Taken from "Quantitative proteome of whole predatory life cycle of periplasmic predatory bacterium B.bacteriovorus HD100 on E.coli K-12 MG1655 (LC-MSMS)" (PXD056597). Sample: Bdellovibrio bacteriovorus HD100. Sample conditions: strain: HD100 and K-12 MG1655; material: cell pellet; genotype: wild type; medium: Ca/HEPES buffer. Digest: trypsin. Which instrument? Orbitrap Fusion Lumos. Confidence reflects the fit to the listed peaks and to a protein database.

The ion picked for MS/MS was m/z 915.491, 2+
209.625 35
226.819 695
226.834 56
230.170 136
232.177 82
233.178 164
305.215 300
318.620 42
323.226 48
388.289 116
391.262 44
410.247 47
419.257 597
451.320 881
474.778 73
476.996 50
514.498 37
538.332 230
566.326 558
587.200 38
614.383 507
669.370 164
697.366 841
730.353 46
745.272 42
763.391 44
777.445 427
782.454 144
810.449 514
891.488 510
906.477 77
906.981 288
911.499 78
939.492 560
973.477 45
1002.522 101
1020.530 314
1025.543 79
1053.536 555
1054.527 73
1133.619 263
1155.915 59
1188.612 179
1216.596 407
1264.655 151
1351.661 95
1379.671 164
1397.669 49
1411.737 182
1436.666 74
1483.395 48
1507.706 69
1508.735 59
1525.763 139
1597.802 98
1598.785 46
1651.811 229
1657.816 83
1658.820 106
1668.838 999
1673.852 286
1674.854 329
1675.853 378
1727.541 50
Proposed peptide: (tmtpro)-NFMLENYYK(tmtpro)
How sure: near certain, 99%
Close rivals: none close
Mods: a TMTpro tag on the N-terminus and a TMTpro tag on K9; Molecular formula: C73[13C]14H130N14[15N]4O22S; Intensity explained: 64%; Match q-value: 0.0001; Species: Bdellovibrio bacteriovorus; Observed mass: 1828.967 Da; Order not shown by the fragments: none
Identified fragments: 305.215 is cleaved tag | 391.262 is a1 | 419.257 is b1 | 451.320 is y1 | 538.332 is a2 | 566.326 is b2 | 614.383 is y2 | 669.370 is a3 | 697.366 is b3 | 777.445 is y3 | 782.454 is a4 | 810.449 is b4 | 891.488 is y4 | 906.981 is precursor-NH3^2 | 911.499 is a5 | 939.492 is b5 | 1002.522 is y5-H2O | 1020.530 is y5 | 1025.543 is a6 | 1053.536 is b6 | 1133.619 is y6 | 1188.612 is a7 | 1216.596 is b7 | 1264.655 is y7 | 1351.661 is a8 | 1379.671 is b8 | 1411.737 is y8